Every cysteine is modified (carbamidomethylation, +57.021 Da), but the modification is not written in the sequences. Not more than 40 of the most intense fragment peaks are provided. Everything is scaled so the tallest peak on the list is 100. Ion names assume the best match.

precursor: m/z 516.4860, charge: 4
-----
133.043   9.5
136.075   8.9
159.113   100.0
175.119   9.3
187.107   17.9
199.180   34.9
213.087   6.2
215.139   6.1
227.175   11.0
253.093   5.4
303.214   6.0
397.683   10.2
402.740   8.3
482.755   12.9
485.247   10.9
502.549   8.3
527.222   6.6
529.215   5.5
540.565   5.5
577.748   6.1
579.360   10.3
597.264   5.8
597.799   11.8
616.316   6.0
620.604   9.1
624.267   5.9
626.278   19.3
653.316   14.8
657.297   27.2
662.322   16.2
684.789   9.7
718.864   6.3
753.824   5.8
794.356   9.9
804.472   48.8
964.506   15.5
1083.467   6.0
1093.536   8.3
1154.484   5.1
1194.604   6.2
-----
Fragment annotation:
m/z 175.119: y1 +R
m/z 485.247: y3 +YF
m/z 657.297: y5 +GD
m/z 794.356: y6 +H
m/z 397.683: y6(2+)
m/z 527.222: y9(2+) +SGD
m/z 1154.484: y10 +T
m/z 577.748: y10(2+)
m/z 684.789: y12(2+) +DV
m/z 502.549: y13(3+) +H
m/z 540.565: y14(3+) +N
m/z 597.264: y16(3+) +GI
m/z 626.278: y17(3+) +S
m/z 187.107: b2 +SV
m/z 159.113: a2
m/z 253.093: HD internal
m/z 136.075: imm Y
Call: SVSGINHDVTSGDHGDYFR
Estimated confidence: 99%
Could also be: n/a
Mods: none | Molecular formula: C87H127N27O32 | Theoretical neutral mass: 2061.9140 Da | Precursor error: +0.4 ppm | Matched intensity: 50% | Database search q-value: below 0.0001 | Termini: one end was not made by the enzyme | Order not fixed by the main ion series: S1-V2, G4-I5, D8-V9, S11-D13, G15-D16, Y17-F18

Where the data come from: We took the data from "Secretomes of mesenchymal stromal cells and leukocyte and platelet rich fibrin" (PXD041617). The biological source of the sample is Homo sapiens. Conditions of this sample: material: L-PRF conditioned medium; extract: conditioned medium, 3 kDa ultrafiltration. Protease used: trypsin. Instrument: LTQ Orbitrap Elite (fragmentation by HCD).